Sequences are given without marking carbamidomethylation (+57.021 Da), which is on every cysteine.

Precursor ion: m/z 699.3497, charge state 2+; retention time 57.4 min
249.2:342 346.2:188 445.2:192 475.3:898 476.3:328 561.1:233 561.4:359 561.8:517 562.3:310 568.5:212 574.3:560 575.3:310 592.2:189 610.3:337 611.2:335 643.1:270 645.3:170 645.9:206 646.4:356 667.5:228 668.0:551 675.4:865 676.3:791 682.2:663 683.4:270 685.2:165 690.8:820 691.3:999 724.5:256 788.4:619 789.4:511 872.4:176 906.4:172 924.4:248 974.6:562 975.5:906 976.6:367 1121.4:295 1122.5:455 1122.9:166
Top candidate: LYM[+15.9949]GEITVEQAK
Certainty: almost certain, 99%
Mods: oxidation on M3 | Error: -4.3 ppm | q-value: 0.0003 | Neutral mass: 1396.685 Da
Explained peaks: y3 +QAK (346.2) | y4 +E (475.3) | y5 +V (574.3) | y6 +T (675.4) | y7 +I (788.4) | y9 +GE (974.6) | y10 +M[+15.9949] (1121.4) | y10++ (561.8) | y11++ +Y (643.1) | b5 (610.3) | b5-H2O (592.2) | a2 (249.2) | precursor-NH3++ (691.3) | y4 13C (476.3)

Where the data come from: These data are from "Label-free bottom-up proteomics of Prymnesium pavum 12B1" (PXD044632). The origin of the sample is Prymnesium parvum. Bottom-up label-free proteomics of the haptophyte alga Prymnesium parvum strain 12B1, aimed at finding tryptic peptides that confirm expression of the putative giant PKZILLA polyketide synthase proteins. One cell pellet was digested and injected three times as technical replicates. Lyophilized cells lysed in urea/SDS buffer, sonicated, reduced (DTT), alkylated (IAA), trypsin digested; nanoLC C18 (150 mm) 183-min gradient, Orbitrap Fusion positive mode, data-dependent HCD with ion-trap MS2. Protein digestion was performed with trypsin. Data were collected with CID fragmentation on Orbitrap Fusion. Fragments were measured at unit resolution, so match them within 0.5 m/z.